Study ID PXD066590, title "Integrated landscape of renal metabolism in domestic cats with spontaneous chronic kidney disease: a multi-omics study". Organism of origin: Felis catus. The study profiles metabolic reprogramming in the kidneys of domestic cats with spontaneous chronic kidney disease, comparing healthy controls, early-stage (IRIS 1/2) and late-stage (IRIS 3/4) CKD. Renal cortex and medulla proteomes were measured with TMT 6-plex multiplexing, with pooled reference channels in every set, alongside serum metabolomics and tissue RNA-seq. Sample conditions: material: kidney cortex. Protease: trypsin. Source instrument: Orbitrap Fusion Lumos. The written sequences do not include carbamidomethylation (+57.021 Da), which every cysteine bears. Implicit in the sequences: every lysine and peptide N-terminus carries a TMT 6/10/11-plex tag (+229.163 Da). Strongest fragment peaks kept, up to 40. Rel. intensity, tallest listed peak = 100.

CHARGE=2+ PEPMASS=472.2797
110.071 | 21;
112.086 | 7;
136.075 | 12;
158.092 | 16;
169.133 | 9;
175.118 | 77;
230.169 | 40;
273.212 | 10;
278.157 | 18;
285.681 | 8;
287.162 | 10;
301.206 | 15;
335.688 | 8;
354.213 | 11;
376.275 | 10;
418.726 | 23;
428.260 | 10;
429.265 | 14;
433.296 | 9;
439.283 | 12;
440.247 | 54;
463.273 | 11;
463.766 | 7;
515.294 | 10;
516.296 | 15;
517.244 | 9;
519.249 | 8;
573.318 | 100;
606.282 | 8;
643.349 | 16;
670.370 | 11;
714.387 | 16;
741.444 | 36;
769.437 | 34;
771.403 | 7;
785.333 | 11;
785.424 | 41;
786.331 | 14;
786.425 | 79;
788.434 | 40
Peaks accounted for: {"y1": 175.118, "y4": 428.260, "y5": 515.294, "y6": 643.349, "b1": 301.206, "b2": 429.265, "b3": 516.296, "b4": 573.318, "b5": 670.370, "b6": 769.437, "y1-NH3": 158.092, "y3-NH3": 354.213, "a1": 273.212, "a6": 741.444, "prec-H2O^2": 463.273, "prec-NH3^2": 463.766, "imm(R-NH3)": 112.086, "whole tag": 230.169}
Leading candidate: AQSGPVR
Posterior probability: 0.99
Mods: only the fixed ones; Mass error: -0.1 ppm; Explained intensity: 51%; Bonds covered: 6 of 6; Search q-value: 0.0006; Taxon: Felis catus; Neutral mass: 942.545 Da